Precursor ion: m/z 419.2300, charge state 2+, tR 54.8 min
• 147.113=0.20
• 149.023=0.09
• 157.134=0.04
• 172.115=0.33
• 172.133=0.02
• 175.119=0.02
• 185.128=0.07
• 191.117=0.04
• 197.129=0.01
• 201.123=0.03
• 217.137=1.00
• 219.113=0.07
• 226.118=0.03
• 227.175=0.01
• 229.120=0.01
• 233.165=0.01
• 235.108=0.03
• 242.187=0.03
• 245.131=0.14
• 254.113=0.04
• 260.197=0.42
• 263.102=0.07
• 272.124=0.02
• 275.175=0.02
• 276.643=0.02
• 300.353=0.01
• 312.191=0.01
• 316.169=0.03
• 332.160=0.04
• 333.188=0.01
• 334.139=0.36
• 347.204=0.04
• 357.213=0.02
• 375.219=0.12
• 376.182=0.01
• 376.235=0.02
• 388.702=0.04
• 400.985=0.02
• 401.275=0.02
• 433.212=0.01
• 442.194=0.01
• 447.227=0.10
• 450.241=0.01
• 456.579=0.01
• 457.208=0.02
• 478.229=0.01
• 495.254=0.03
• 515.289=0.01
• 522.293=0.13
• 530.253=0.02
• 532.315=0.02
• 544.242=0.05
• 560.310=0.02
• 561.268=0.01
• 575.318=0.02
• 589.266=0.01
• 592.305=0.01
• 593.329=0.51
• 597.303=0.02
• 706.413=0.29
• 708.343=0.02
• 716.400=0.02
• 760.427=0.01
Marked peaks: {"a2+": 217.14, "y5+": 593.33, "y2+": 260.20, "int. AFD": 334.14, "y6+": 706.41, "y1+": 147.11, "b2+": 245.13, "y4+": 522.29, "int. LAFD": 447.23, "int. LA": 185.13, "int. FD": 263.10, "int. AF": 219.11, "int. AF-CO": 191.12, "int. LA-CO": 157.13, "b3+": 316.17, "int. FD-CO": 235.11, "y2-H2O+": 242.19, "int. DL-CO": 201.12, "y3-H2O+": 357.21, "y5-H2O+": 575.32, "int. DL": 229.12}
Best match: MLAFDLK (prob. 0.99)
Mods: none; Monoisotopic mass: 836.4466 Da; Mass error: -1.4 ppm; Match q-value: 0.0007; Neutral mass: 836.445 Da

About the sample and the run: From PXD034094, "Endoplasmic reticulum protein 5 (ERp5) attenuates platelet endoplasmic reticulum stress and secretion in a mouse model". Material from Mus musculus was analysed. Sample conditions: genotype: wild type; material: platelet releasate; treatment: thrombin 0.5 U/ml; time: 5 min; sex: male. Enzyme: trypsin. Run on Q Exactive HF, fragmented with HCD.